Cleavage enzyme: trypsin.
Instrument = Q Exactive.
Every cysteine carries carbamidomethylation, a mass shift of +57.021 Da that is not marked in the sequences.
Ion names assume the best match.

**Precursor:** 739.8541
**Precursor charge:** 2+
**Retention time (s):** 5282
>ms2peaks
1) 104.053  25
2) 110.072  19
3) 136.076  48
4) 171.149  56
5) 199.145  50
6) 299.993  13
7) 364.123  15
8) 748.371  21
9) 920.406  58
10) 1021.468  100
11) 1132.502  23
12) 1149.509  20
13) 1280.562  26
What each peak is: 748.371 y6, 920.406 y8, 1021.468 y9, 1149.509 y10, 1280.562 y11, 199.145 b2, 1132.502 y10-NH3, 171.149 a2, 104.053 imm(M)
Sequence: VVMQTGDAELEMR
Estimated confidence: good, 90%
Not ruled out: -
Precursor error: +2.1 ppm; Backbone bonds with an ion: 5 of 12; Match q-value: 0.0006; Neutral mass: 1477.694 Da; Order not shown by the fragments: G6-D7, A8-R13